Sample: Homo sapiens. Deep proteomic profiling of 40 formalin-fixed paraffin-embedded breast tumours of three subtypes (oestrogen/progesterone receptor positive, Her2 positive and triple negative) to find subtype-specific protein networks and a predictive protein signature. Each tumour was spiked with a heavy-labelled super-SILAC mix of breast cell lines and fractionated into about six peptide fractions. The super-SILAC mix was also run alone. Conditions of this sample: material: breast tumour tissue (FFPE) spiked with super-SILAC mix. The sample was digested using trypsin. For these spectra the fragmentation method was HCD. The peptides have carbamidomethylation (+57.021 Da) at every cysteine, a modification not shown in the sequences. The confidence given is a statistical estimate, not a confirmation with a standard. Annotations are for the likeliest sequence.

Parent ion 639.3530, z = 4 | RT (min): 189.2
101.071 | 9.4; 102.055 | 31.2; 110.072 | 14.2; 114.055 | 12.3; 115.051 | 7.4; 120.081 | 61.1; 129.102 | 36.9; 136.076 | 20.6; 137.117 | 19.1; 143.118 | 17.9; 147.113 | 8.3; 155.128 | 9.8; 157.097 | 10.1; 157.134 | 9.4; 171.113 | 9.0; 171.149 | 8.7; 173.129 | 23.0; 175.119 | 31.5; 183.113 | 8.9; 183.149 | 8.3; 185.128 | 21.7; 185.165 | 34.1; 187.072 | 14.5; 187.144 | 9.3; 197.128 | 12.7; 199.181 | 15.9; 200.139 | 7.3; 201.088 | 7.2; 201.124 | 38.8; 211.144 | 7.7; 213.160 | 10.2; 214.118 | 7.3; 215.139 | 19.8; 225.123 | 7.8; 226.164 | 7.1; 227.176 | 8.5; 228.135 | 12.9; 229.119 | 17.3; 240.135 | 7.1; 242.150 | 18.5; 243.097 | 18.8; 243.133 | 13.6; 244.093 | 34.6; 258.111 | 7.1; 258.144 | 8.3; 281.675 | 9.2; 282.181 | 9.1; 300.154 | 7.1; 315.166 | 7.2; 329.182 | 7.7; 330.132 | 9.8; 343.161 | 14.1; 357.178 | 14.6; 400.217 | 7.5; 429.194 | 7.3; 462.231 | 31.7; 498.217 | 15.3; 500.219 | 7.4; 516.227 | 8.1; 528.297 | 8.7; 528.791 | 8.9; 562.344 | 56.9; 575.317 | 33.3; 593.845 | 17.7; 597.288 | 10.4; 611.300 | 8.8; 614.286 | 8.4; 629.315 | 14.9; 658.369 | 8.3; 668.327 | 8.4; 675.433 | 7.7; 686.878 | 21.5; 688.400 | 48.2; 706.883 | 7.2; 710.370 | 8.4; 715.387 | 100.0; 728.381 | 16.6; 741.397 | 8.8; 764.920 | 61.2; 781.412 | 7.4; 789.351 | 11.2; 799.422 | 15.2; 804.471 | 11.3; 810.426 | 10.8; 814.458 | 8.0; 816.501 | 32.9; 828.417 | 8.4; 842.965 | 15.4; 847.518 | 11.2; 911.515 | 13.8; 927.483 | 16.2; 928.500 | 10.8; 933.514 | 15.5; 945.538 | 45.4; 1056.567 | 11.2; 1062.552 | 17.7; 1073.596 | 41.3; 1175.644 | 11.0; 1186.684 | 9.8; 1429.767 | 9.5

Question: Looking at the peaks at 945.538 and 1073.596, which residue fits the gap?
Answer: The interval measures 128.058 and matches glutamine (Q), residue mass 128.059.

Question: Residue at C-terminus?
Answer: Arginine, symbol R.

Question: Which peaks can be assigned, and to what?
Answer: y(1) = 175.12, y(4) = 462.23, y(5) = 575.32, y(6) = 688.40, y(7) = 816.50, y(8) = 945.54, y(9) = 1073.60, y(10) = 1186.68, y(10)^2+ = 593.85, y(11)^2+ = 658.37, y(12)^2+ = 686.88, y(13) = 1429.77, y(13)^2+ = 715.39, y(14)^2+ = 764.92, y(15)^2+ = 814.46, y(16)^2+ = 842.97, b(2) = 201.12, b(6) = 629.32, b(7) = 728.38, b(8) = 799.42, b(10) = 927.48, y(9)-NH3 = 1056.57, y(9)-H2O^2+ = 528.30, y(9)-NH3^2+ = 528.79, b(2)-H2O = 183.11, b(3)-H2O = 282.18, b(6)-H2O = 611.30, b(7)-H2O = 710.37, b(8)-H2O = 781.41, a(2) = 173.13, internal GG = 115.05, internal GV-CO = 129.10, internal AV-CO = 143.12, internal GV = 157.10, internal AV = 171.11, internal GE = 187.07, internal LL-CO = 199.18, internal EA = 201.09, internal VGG = 214.12, internal EI-CO = 215.14, internal EI-H2O = 225.12, internal LL = 227.18, internal AGV = 228.14, internal VE = 229.12, internal EK-H2O = 240.14, internal IQ = 242.15, internal EI = 243.13, internal GGE = 244.09, internal QE = 258.11, internal EK = 258.14, internal EAV = 300.15, internal EEA = 330.13, internal VGGE = 343.16, internal GGEI = 357.18, immonium Q = 101.07, immonium E = 102.06

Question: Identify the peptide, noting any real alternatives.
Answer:
#1 LSVEEAVAAGVVGGEIQEKLLSAER - 0.99

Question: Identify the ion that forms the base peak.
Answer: The ion observed at m/z 715.387 is y(13)^2+. It represents the last 13 residues (GGEIQEKLLSAER), charge 2+.

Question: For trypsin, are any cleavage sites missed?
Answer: 1, after K19.

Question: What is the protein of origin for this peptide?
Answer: Epiplakin (EPPK1, P58107), residues 2281 to 2305.

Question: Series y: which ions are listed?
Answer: y1, y4, y5, y6, y7, y8, y9, y10, y11, y12, y13, y14, y15 and y16.